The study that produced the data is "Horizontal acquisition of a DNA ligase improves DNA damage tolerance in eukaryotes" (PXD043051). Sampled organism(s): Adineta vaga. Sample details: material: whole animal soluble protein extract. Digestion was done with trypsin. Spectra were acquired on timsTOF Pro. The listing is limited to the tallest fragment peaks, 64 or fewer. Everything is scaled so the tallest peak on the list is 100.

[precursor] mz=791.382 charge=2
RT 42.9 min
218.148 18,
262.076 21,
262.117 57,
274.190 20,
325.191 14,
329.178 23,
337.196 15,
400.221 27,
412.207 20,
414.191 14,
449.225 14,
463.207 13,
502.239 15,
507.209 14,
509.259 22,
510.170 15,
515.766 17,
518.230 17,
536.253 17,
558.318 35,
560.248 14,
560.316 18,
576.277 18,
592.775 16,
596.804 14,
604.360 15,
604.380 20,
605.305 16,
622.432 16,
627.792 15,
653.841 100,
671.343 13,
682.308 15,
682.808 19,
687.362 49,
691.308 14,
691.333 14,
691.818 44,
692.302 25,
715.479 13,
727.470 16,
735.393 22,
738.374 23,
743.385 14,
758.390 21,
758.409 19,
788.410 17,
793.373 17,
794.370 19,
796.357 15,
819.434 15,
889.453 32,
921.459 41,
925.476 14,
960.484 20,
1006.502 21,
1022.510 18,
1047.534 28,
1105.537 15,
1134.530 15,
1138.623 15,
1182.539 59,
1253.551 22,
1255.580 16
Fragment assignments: 274.190: y2 | 558.318: y4 | 758.390: y6 | 921.459: y7 | 1022.510: y8 | 1182.539: y9 | 1253.551: y10 | 691.308: y11^2+ | 329.178: b3 | 400.221: b4 | 560.248: b5 | 682.308: y11-18^2+ | 682.808: y11-17^2+
Ranking:
1) SLQAC[Carbamidomethyl]TYGE[Methyl]FHVR, high, 85%
Modifications: carbamidomethylation on C5 and methylation on E9
Chemical formula: C69H104N20O21S
Calculated mass: 1580.7406 Da
Intensity explained: 24%
Cleavages seen: 8 of 12
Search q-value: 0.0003
Neutral mass: 1580.749 Da
Residues whose order the peaks leave open: S1-L2, G8-E9, F10-H11, V12-R13